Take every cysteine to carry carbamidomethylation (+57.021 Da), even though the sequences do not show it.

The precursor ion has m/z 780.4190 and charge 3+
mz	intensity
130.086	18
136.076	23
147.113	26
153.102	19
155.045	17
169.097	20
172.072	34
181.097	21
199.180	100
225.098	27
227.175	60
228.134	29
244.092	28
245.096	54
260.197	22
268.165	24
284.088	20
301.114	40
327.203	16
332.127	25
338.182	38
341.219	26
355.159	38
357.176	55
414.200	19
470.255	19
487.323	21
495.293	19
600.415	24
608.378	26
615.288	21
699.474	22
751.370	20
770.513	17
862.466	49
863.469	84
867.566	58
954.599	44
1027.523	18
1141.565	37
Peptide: GNELISHLYNPM[+15.9949]SPAVLNLIK, probability 0.99
Mods: oxidation on M12 | Calculated monoisotopic mass: 2338.2355 Da | Error: -0.1 ppm | Organism: Proteus mirabilis
Labelled peaks: [(130.09, "y1-NH3"), (136.08, "imm Y"), (147.11, "y1"), (155.05, "b2-NH3"), (169.10, "int. PA"), (172.07, "b2"), (199.18, "int. LI-CO"), (225.10, "int. SH"), (227.18, "int. LI"), (228.13, "int. LN"), (244.09, "int. NE"), (245.10, "int. PM[+15.9949]"), (260.20, "y2"), (268.17, "int. PAV"), (284.09, "b3-NH3"), (301.11, "b3"), (327.20, "int. VLN"), (332.13, "int. PM[+15.9949]S"), (338.18, "int. ISH"), (341.22, "int. LNL"), (357.18, "int. NEL"), (414.20, "b4"), (487.32, "y4"), (495.29, "int. PAVLN"), (608.38, "int. PAVLNL"), (699.47, "y6"), (751.37, "b7"), (770.51, "y7"), (863.47, "y15++"), (867.57, "y8"), (954.60, "y9"), (1027.52, "b9"), (1141.57, "b10")]

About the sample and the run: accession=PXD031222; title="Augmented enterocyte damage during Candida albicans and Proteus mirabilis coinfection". The study covers Candida albicans and Proteus mirabilis HI4320. Sample details: strain: HI4320; medium: KBM cell culture medium; treatment: none (unconditioned medium); time: 5 h. The digestion used trypsin. Instrument: Q Exactive HF.